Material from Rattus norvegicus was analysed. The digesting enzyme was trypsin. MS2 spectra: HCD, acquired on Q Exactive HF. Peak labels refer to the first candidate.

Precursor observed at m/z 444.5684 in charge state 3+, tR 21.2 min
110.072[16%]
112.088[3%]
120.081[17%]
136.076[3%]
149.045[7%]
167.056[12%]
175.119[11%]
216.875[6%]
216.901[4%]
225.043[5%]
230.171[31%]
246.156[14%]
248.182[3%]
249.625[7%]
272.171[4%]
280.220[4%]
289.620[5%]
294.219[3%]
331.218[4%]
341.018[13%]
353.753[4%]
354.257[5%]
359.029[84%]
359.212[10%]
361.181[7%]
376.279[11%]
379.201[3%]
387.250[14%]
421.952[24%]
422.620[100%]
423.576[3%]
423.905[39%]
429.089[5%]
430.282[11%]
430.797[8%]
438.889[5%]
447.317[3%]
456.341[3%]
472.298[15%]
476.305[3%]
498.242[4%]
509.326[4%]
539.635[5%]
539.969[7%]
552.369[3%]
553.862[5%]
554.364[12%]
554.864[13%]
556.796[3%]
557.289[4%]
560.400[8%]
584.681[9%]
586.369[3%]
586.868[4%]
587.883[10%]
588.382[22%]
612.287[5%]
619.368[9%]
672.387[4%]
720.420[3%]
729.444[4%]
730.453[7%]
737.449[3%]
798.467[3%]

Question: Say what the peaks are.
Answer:
175.119 → y1
246.156 → y2
361.181 → y3
498.242 → y4
249.625 → y4²⁺
612.287 → y5
359.212 → b1
472.298 → b2
619.368 → b3
720.420 → b4
331.218 → a1
438.889 → precursor-NH3³⁺
110.072 → H immonium
112.088 → R-NH3 immonium
120.081 → F immonium
230.171 → tag ion

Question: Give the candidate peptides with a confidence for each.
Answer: (+229.16)-ELFTNHDAR [0.99]

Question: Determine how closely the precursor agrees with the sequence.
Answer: +0.1 ppm, based on a calculated m/z of 444.5684.

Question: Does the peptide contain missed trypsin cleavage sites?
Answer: No missed cleavages.